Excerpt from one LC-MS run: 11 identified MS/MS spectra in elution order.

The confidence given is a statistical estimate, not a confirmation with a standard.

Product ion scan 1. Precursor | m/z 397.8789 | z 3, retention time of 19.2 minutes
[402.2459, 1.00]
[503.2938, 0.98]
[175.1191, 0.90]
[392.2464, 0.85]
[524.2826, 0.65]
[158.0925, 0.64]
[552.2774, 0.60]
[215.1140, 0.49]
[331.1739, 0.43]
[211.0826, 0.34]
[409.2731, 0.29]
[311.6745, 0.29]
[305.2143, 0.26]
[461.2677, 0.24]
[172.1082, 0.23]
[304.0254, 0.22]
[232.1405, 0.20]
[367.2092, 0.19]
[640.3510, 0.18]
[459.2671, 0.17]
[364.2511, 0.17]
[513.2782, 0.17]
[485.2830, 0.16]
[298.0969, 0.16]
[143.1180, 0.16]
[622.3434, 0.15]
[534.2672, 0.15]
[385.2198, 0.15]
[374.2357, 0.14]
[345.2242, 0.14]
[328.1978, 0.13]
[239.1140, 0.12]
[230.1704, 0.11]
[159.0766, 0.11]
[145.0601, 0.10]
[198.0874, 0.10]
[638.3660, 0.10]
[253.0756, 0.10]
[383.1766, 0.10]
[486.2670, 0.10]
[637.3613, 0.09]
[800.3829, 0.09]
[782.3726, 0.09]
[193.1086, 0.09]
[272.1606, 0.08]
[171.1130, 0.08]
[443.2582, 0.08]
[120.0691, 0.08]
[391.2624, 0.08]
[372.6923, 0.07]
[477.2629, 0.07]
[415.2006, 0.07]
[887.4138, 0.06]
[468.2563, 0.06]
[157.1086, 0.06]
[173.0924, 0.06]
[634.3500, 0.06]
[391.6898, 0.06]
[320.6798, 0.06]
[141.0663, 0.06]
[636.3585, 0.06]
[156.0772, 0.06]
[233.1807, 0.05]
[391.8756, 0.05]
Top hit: [TMTpro]-SC[Carbamidomethyl]HTGLGR
Probability correct: 0.99
Chemical formula: C42[13C]7H83N15[15N]2O15S; Intensity explained: 70%; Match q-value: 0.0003
Annotated peaks:
175.1191 y1
232.1405 y2
345.2242 y3
402.2459 y4
503.2938 y5
640.3510 y6
320.6798 y6^2
800.3829 y7
392.2464 b1
552.2774 b2
157.1086 y1-18
158.0925 y1-17
215.1140 y2-17
328.1978 y3-17
385.2198 y4-17
485.2830 y5-18
486.2670 y5-17
622.3434 y6-18
311.6745 y6-18^2
782.3726 y7-18
391.6898 y7-18^2
534.2672 b2-18
415.2006 b5-18^2
364.2511 a1
524.2826 a2
391.8756 p-18^3
141.0663 TG-18 internal
143.1180 GL-28 internal
159.0766 TG internal
171.1130 GL internal
239.1140 HT internal
272.1606 TGL internal
298.0969 C[Carbamidomethyl]H internal
305.2143 tag ion

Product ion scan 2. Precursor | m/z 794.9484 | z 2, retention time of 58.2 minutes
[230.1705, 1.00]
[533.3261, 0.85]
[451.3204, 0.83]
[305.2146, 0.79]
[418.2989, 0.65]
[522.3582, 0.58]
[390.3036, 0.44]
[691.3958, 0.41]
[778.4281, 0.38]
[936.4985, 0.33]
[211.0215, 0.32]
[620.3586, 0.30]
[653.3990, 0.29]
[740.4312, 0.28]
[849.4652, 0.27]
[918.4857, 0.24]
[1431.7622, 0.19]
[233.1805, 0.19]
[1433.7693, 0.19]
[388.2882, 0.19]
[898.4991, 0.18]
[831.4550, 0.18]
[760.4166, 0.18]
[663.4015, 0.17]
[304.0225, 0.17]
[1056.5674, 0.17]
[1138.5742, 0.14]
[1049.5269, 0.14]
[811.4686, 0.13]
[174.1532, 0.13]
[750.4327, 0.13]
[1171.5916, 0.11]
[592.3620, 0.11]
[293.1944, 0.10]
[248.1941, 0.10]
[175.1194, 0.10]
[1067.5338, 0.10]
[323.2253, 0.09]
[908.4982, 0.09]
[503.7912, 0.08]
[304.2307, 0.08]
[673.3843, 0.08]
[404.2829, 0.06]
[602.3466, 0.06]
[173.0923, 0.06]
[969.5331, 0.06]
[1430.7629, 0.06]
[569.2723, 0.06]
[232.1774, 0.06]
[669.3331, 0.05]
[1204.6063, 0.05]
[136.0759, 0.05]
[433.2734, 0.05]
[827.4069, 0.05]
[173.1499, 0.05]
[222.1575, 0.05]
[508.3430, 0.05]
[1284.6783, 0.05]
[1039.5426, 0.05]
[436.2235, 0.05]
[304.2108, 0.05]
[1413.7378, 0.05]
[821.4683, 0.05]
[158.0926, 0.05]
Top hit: [TMTpro]-LDSASASMAK[TMTpro]
Probability correct: 0.99
Chemical formula: C55[13C]14H119N13[15N]4O22S; Intensity explained: 69%; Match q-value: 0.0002; Source protein: Long-chain specific acyl-CoA dehydrogenase, mitochondrial (Acadl, P15650); Residues: 360-369
Annotated peaks:
451.3204 y1
522.3582 y2
653.3990 y3
740.4312 y4
811.4686 y5
898.4991 y6
969.5331 y7
1056.5674 y8
1171.5916 y9
418.2989 b1
533.3261 b2
620.3586 b3
691.3958 b4
778.4281 b5
849.4652 b6
936.4985 b7
1067.5338 b8
1138.5742 b9
1039.5426 y8-17
602.3466 b3-18
673.3843 b4-18
760.4166 b5-18
831.4550 b6-18
918.4857 b7-18
1049.5269 b8-18
390.3036 a1
592.3620 a3
663.4015 a4
750.4327 a5
821.4683 a6
908.4982 a7
305.2146 tag ion

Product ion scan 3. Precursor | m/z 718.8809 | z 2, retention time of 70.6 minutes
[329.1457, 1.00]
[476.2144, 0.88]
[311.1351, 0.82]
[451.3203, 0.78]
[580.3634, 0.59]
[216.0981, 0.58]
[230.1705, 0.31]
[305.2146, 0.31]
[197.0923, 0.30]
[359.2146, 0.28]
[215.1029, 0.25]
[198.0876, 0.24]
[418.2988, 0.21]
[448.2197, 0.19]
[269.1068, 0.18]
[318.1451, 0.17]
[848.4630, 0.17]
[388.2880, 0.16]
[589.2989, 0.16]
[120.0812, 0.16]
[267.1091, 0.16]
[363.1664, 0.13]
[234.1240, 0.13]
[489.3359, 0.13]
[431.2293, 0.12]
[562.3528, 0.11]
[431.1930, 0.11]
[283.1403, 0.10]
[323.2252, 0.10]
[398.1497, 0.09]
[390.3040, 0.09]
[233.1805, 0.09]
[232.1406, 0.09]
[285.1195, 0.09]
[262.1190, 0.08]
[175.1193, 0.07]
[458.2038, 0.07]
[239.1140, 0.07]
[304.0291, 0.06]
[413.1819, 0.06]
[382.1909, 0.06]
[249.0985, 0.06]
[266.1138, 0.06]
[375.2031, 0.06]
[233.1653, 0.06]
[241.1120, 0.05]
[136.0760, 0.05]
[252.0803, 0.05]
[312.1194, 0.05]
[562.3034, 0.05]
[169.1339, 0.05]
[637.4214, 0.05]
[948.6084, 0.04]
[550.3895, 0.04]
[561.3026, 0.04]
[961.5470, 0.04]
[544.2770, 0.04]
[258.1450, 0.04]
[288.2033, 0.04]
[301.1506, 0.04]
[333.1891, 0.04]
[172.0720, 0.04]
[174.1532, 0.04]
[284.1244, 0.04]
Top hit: [Acetyl]-ATNFLMHEK[TMTpro]
Probability correct: 0.99
Chemical formula: C58[13C]7H102N14[15N]2O18S; Intensity explained: 73%; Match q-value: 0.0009
Annotated peaks:
451.3203 y1
580.3634 y2
848.4630 y4
961.5470 y5
215.1029 b2
329.1457 b3
476.2144 b4
589.2989 b5
562.3528 y2-18
197.0923 b2-18
311.1351 b3-18
312.1194 b3-17
458.2038 b4-18
301.1506 a3
448.2197 a4
561.3026 a5
198.0876 TN-18 internal
216.0981 TN internal
234.1240 NF-28 internal
239.1140 HE-28 internal
241.1120 MH-28 internal
249.0985 HE-18 internal
262.1190 NF internal
267.1091 HE internal
269.1068 MH internal
363.1664 TNF internal
375.2031 NFL internal
382.1909 LMH internal
398.1497 MHE internal
120.0812 F immonium
305.2146 tag ion

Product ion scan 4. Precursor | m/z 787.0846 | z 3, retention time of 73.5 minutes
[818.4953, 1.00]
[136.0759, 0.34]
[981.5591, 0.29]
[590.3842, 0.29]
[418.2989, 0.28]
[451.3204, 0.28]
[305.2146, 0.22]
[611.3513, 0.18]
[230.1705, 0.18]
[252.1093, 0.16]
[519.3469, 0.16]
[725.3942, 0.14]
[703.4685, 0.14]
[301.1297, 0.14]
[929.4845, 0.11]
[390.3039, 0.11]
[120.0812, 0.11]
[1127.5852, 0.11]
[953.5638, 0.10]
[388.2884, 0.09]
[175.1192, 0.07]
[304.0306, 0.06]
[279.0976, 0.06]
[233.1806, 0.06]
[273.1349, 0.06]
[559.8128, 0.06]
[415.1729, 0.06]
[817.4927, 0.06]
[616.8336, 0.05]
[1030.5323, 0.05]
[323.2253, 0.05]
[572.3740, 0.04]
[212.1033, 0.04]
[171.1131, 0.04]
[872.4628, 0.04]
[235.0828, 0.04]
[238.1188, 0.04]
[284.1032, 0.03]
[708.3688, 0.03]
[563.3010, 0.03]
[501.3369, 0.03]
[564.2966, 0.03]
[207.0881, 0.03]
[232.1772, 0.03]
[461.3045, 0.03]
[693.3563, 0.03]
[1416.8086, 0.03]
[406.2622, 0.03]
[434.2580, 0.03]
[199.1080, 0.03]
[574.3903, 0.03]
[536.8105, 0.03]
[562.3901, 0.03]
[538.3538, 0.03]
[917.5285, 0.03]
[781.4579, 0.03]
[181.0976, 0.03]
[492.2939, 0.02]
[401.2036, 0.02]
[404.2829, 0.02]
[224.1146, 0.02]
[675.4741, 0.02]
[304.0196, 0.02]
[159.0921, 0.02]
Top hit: [TMTpro]-LTALDYHNPTGFNC[Carbamidomethyl]K[TMTpro]
Probability correct: 0.99
Chemical formula: C93[13C]14H165N23[15N]4O30S; Intensity explained: 81%; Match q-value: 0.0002
Annotated peaks:
451.3204 y1
611.3513 y2
725.3942 y3
872.4628 y4
929.4845 y5
1030.5323 y6
1127.5852 y7
564.2966 y7^2
418.2989 b1
519.3469 b2
590.3842 b3
703.4685 b4
818.4953 b5
981.5591 b6
559.8128 b7^2
616.8336 b8^2
708.3688 y3-17
501.3369 b2-18
572.3740 b3-18
390.3039 a1
562.3901 a3
675.4741 a4
953.5638 a6
171.1131 PT-28 internal
181.0976 PT-18 internal
199.1080 PT internal
212.1033 NP internal
224.1146 HN-28 internal
252.1093 HN internal
273.1349 YH-28 internal
279.0976 DY internal
301.1297 YH internal
401.2036 TALD internal
415.1729 YHN internal
120.0812 F immonium
136.0759 Y immonium
305.2146 tag ion

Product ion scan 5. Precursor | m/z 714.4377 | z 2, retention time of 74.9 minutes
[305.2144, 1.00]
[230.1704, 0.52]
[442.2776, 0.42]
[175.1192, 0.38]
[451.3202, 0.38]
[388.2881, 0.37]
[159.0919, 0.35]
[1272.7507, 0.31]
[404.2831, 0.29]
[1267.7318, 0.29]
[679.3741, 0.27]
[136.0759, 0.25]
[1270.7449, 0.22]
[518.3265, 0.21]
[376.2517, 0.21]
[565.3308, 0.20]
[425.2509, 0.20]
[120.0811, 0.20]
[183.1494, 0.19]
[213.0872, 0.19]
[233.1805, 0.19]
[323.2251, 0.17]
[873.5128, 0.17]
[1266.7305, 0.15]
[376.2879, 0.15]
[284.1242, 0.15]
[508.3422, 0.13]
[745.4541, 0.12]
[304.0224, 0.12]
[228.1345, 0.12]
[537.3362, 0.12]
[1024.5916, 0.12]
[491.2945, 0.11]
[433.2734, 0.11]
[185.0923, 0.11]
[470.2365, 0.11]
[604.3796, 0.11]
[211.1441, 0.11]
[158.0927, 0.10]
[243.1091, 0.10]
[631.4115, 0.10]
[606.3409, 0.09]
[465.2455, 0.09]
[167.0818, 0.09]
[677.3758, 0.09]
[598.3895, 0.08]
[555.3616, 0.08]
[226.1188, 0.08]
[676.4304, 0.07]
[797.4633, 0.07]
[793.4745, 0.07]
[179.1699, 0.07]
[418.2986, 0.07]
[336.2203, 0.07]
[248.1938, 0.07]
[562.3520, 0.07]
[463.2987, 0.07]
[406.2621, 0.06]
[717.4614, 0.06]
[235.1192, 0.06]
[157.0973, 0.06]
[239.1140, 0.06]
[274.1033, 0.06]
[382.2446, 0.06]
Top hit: [TMTpro]-VNLNQIPLGR
Probability correct: 0.99
Chemical formula: C57[13C]7H111N17[15N]2O17; Intensity explained: 33%; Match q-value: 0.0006; Source protein: SPRY domain-containing protein 7 (Spryd7, Q5M7T2); Residues: 86-95
Annotated peaks:
175.1192 y1
442.2776 y4
555.3616 y5
797.4633 y7
1024.5916 y9
404.2831 b1
518.3265 b2
631.4115 b3
745.4541 b4
873.5128 b5
158.0927 y1-17
425.2509 y4-17
376.2879 a1
717.4614 a4
470.2365 NLNQ internal
305.2144 tag ion

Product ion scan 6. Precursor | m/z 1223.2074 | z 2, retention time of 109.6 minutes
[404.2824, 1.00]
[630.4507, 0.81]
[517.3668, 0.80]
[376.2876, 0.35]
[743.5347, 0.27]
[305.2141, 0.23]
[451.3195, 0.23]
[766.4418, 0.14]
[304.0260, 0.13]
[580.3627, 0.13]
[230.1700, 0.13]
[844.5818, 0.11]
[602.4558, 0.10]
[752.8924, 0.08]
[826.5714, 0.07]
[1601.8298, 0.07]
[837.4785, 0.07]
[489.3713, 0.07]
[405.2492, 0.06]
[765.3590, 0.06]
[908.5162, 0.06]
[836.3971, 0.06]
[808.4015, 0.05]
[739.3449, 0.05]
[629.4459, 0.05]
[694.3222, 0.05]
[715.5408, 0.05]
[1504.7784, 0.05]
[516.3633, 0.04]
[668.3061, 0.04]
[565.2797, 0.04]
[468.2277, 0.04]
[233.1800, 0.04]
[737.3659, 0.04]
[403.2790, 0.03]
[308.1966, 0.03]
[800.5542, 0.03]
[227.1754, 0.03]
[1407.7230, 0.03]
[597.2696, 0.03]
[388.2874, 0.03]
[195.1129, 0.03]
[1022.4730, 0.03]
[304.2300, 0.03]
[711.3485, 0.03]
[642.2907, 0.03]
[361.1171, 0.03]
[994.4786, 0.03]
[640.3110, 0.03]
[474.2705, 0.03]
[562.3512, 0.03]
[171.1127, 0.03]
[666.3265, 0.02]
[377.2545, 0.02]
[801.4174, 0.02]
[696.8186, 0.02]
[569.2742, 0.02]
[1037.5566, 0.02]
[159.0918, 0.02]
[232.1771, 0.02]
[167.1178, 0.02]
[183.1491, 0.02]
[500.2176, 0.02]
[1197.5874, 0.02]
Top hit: [TMTpro]-VILITPPPLC[Carbamidomethyl]EAAWEK[TMTpro]
Probability correct: 0.99
Chemical formula: C102[13C]14H187N21[15N]4O29S; Intensity explained: 83%; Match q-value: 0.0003; Source protein: Isoamyl acetate-hydrolyzing esterase 1 homolog (Iah1, Q711G3); Residues: 128-143
Annotated peaks:
451.3195 y1
580.3627 y2
766.4418 y3
837.4785 y4
908.5162 y5
1037.5566 y6
1197.5874 y7
1407.7230 y9
1504.7784 y10
752.8924 y10^2
1601.8298 y11
801.4174 y11^2
404.2824 b1
517.3668 b2
630.4507 b3
743.5347 b4
844.5818 b5
562.3512 y2-18
826.5714 b5-18
376.2876 a1
489.3713 a2
602.4558 a3
715.5408 a4
167.1178 PP-28 internal
195.1129 PP internal
227.1754 IL internal
308.1966 PPL internal
361.1171 C[Carbamidomethyl]EA internal
405.2492 PPPL internal
468.2277 PPLC[Carbamidomethyl] internal
500.2176 PLC[Carbamidomethyl]E internal
565.2797 PPPLC[Carbamidomethyl] internal
597.2696 PPLC[Carbamidomethyl]E internal
642.2907 PLC[Carbamidomethyl]EAA internal
668.3061 PPLC[Carbamidomethyl]EA internal
694.3222 PPPLC[Carbamidomethyl]E internal
159.0918 W immonium
305.2141 tag ion

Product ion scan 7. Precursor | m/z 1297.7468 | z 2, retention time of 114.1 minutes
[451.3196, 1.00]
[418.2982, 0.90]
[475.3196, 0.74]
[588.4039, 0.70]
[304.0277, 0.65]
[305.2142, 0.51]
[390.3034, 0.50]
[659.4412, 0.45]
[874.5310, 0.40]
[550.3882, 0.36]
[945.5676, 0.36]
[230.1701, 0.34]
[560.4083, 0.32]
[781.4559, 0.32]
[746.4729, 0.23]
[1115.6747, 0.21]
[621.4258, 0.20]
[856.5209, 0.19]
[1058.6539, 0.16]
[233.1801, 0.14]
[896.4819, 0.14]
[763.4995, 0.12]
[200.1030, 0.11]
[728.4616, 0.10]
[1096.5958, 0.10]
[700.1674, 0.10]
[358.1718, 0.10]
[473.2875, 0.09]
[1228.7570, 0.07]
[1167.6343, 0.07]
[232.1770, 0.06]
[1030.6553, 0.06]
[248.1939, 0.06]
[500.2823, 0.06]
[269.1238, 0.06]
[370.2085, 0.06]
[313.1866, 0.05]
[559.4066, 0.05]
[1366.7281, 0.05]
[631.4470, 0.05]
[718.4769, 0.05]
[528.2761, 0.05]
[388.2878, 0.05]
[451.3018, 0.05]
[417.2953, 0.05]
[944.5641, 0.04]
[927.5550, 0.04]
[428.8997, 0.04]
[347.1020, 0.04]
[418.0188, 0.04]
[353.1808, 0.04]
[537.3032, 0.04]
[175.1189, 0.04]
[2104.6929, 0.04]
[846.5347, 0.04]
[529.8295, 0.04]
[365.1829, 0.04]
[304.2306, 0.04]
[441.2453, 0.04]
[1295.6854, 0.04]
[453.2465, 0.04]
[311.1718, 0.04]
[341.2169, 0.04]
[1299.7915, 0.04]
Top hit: [TMTpro]-IGIASQALGIAQASLDC[Carbamidomethyl]AVK[TMTpro]
Probability correct: 0.99
Chemical formula: C101[13C]14H198N26[15N]4O34S; Intensity explained: 78%; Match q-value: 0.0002; Source protein: Short-chain specific acyl-CoA dehydrogenase, mitochondrial (Acads, P15651); Residues: 273-292
Annotated peaks:
451.3196 y1
550.3882 y2
621.4258 y3
781.4559 y4
896.4819 y5
1096.5958 y7
1167.6343 y8
1295.6854 y9
1366.7281 y10
418.2982 b1
475.3196 b2
588.4039 b3
659.4412 b4
746.4729 b5
874.5310 b6
945.5676 b7
1058.6539 b8
1115.6747 b9
1228.7570 b10
1299.7915 b11
728.4616 b5-18
856.5209 b6-18
927.5550 b7-18
390.3034 a1
560.4083 a3
631.4470 a4
718.4769 a5
846.5347 a6
1030.6553 a8
200.1030 QA internal
313.1866 QAL internal
347.1020 DC[Carbamidomethyl]A internal
358.1718 ASQA internal
370.2085 QALG internal
305.2142 tag ion

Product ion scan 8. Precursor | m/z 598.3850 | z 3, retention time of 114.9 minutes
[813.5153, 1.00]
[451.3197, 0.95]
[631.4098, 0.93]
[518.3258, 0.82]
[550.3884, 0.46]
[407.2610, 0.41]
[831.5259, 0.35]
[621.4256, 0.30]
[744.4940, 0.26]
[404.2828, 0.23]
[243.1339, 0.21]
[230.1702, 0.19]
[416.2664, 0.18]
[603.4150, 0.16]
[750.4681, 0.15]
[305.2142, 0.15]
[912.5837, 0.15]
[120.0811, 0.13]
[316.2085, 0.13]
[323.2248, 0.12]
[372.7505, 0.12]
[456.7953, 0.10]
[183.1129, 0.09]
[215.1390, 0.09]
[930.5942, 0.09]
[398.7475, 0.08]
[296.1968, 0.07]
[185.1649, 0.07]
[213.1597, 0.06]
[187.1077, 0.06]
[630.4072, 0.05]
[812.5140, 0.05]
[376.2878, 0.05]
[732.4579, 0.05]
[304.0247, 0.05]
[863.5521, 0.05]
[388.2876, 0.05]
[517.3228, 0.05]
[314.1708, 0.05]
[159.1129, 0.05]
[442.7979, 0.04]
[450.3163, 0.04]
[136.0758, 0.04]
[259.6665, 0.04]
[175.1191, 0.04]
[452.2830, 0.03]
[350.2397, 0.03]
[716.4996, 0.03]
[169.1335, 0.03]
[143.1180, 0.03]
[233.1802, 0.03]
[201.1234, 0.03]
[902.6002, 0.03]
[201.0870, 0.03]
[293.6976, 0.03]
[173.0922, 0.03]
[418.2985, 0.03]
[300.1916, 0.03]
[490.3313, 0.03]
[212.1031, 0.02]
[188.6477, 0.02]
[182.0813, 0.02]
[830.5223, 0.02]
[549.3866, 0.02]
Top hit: [TMTpro]-VNLLSVLEAVK[TMTpro]
Probability correct: 0.99
Chemical formula: C70[13C]14H147N15[15N]4O22; Intensity explained: 75%; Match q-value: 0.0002
Annotated peaks:
451.3197 y1
550.3884 y2
621.4256 y3
750.4681 y4
863.5521 y5
404.2828 b1
518.3258 b2
631.4098 b3
744.4940 b4
831.5259 b5
930.5942 b6
732.4579 y4-18
813.5153 b5-18
912.5837 b6-18
376.2878 a1
490.3313 a2
603.4150 a3
716.4996 a4
902.6002 a6
159.1129 SV-28 internal
173.0922 EA-28 internal
183.1129 LS-18 internal
185.1649 VL-28 internal
187.1077 SV internal
201.0870 EA internal
201.1234 LS internal
213.1597 VL internal
215.1390 LE-28 internal
243.1339 LE internal
300.1916 LSV internal
314.1708 LEA internal
305.2142 tag ion

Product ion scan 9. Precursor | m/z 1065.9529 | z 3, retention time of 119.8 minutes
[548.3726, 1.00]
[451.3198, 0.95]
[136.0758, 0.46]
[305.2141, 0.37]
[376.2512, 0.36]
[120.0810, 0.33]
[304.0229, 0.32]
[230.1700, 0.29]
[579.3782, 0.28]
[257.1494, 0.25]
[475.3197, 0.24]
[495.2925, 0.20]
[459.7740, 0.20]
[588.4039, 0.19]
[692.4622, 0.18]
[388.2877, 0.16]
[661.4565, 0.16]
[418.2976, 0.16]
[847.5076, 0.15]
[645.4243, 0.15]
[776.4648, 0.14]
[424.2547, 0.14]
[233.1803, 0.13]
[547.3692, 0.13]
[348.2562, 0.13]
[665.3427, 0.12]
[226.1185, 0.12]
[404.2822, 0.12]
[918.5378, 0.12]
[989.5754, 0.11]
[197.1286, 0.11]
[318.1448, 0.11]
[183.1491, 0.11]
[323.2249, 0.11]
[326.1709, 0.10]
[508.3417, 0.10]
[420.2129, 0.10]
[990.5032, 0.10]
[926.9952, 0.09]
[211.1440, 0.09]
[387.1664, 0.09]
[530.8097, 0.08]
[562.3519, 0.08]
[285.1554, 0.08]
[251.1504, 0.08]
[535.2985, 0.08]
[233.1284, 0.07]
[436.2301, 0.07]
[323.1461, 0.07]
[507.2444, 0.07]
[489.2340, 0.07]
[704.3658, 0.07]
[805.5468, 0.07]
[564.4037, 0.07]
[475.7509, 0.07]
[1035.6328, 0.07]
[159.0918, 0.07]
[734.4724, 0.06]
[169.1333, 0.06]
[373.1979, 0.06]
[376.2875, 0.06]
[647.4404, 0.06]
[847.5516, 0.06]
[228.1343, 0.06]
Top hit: [TMTpro]-AVLGMAAAADELLGQHLVQGVISVPK[TMTpro]
Probability correct: 0.99
Chemical formula: C131[13C]14H245N33[15N]4O40S; Intensity explained: 42%; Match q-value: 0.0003; Source protein: Glycerate kinase (Glyctk, Q0VGK3); Residues: 89-114
Annotated peaks:
451.3198 y1
548.3726 y2
647.4404 y3
734.4724 y4
847.5516 y5
376.2512 b1
475.3197 b2
588.4039 b3
645.4243 b4
776.4648 b5
847.5076 b6
918.5378 b7
989.5754 b8
926.9952 b16^2
348.2562 a1
285.1554 VQG internal
323.1461 GQH internal
436.2301 LGQH internal
305.2141 tag ion

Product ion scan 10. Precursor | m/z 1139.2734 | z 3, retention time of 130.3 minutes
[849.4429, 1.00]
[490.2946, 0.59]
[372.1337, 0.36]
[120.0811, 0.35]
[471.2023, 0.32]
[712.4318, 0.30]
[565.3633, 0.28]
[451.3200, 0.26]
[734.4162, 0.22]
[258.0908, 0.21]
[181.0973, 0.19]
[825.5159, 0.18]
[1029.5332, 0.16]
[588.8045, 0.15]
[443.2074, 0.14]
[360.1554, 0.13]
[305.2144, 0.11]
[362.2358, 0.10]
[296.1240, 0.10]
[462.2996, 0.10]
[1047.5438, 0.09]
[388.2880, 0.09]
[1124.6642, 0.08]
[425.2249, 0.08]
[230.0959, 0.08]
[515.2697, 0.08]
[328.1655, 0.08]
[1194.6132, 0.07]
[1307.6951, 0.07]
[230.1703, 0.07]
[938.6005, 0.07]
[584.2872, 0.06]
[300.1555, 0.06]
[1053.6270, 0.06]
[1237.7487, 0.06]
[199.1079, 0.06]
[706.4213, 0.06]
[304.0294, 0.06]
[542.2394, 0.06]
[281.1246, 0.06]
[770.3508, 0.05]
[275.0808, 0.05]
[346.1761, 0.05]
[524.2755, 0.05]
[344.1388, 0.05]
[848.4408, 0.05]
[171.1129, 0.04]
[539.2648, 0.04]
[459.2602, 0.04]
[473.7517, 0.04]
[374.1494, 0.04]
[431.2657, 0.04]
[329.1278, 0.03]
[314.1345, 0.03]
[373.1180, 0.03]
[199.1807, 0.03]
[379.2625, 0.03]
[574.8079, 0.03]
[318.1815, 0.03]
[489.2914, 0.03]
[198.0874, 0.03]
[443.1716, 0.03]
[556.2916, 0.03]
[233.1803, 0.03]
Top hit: [TMTpro]-GQPFDPTFLIGC[Carbamidomethyl]APC[Carbamidomethyl]NVIADILFNK[TMTpro]
Probability correct: 0.99
Chemical formula: C144[13C]14H245N33[15N]4O42S2; Intensity explained: 82%; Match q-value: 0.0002; Source protein: Cytochrome P450 2E1 (Cyp2e1, P05182); Residues: 163-187
Annotated peaks:
451.3200 y1
565.3633 y2
712.4318 y3
825.5159 y4
938.6005 y5
1053.6270 y6
1124.6642 y7
1237.7487 y8
362.2358 b1
490.2946 b2
734.4162 b4
849.4429 b5
1047.5438 b7
1194.6132 b8
1307.6951 b9
1029.5332 b7-18
462.2996 a2
706.4213 a4
171.1129 IG internal
181.0973 PT-18 internal
199.1079 PT internal
230.0959 PC[Carbamidomethyl]-28 internal
258.0908 PC[Carbamidomethyl] internal
275.0808 C[Carbamidomethyl]N internal
296.1240 DPT-18 internal
300.1555 IAD internal
314.1345 DPT internal
328.1655 PTF-18 internal
329.1278 C[Carbamidomethyl]AP internal
346.1761 PTF internal
360.1554 PFD internal
372.1337 PC[Carbamidomethyl]N internal
374.1494 C[Carbamidomethyl]NV internal
431.2657 FLIG internal
443.1716 APC[Carbamidomethyl]N internal
459.2602 PTFL internal
471.2023 PC[Carbamidomethyl]NV internal
584.2872 PC[Carbamidomethyl]NVI internal
120.0811 F immonium
305.2144 tag ion

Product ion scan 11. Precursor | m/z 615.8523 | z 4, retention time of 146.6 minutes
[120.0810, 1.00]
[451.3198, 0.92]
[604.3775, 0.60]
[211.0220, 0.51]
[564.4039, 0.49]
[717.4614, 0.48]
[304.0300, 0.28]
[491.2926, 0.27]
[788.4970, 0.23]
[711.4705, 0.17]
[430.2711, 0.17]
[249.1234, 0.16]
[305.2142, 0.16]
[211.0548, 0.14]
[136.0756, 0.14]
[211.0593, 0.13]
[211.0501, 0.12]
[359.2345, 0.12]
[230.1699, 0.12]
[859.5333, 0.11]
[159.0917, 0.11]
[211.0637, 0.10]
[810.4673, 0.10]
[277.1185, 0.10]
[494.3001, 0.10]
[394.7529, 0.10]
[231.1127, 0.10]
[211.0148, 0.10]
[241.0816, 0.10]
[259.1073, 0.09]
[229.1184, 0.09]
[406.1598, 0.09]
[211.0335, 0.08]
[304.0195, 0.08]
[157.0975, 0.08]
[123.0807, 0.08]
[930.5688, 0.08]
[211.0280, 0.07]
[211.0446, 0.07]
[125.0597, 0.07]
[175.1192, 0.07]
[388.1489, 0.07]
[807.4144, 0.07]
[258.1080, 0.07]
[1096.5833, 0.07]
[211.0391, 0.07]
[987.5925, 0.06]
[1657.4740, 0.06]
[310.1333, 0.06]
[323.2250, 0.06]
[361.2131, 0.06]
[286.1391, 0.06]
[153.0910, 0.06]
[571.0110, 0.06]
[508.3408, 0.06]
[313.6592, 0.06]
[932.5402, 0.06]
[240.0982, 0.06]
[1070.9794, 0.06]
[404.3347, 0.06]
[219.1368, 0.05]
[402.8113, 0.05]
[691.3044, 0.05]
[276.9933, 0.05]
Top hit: [TMTpro]-WLLAAAGVEFEEQFLK[TMTpro] selected as M+1
Probability correct: 0.90
Runners-up: [TMTpro]-WLRVAC[Carbamidomethyl]VFPC[Carbamidomethyl]VGFLK[TMTpro] (0.05)
Different peptides fit this precursor.
Chemical formula: C105[13C]14H181N21[15N]4O30; Intensity explained: 58%
Annotated peaks, assuming the first:
451.3198 y1
564.4039 y2
711.4705 y3
491.2926 b1
604.3775 b2
717.4614 b3
788.4970 b4
859.5333 b5
930.5688 b6
987.5925 b7
157.0975 GV internal
229.1184 VE internal
240.0982 EQ-18 internal
249.1234 EF-28 internal
258.1080 EQ internal
259.1073 EF-18 internal
277.1185 EF internal
286.1391 GVE internal
388.1489 EFE-18 internal
406.1598 EFE internal
120.0810 F immonium
159.0917 W immonium
305.2142 tag ion

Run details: Sample source (organism): Rattus norvegicus. Conditions of this sample: strain: Wistar (RjHan:WI), male; material: liver; fraction: 1. Proteolytic enzyme: trypsin. Mass spectrometer Q Exactive HF, fragmentation HCD.